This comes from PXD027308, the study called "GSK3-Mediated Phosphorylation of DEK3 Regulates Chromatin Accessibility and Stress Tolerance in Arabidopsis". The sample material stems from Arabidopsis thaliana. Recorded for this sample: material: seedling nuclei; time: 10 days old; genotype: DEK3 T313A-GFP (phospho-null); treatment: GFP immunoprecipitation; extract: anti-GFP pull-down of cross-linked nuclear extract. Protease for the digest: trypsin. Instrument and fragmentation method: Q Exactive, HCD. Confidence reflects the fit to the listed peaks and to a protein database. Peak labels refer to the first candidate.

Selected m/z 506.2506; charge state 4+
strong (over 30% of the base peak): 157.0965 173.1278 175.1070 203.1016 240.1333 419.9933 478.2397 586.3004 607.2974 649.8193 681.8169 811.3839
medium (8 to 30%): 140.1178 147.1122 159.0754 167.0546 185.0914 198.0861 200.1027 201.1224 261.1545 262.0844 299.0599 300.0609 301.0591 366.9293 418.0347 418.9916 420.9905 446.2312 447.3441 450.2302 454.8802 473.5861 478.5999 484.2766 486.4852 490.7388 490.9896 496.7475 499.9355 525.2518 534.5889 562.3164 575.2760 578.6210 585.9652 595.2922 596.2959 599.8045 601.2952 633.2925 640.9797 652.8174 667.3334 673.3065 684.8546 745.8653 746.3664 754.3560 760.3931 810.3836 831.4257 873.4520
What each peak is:
y1: 147.1122
a2: 175.1070
b2-H2O: 185.0914
b2: 203.1016
y3: 261.1545
y5: 446.2312
y14^3+: 454.8802
b9-H2O^2+: 478.2397
y11^2+: 525.2518
y6: 575.2760
y13-CH4SO^2+: 601.2952
y18^3+: 607.2974
y13^2+: 633.2925
y19^3+: 640.9797
y14-CH4SO^2+: 649.8193
y14-NH3^2+: 673.3065
y14^2+: 681.8169
y15^2+: 745.8653
y15^2+ M+1: 746.3664
y8: 760.3931
y16^2+: 810.3836
y9: 831.4257
Ranking:
* TTSLEKPSEAM(+15.99)AGKENAGGK (near certain)
Modified residues: oxidation on M11; Formula: C82H140N24O33S; Theoretical neutral mass: 2020.9735 Da; Matched intensity: 44%; Neutral mass: 2020.973 Da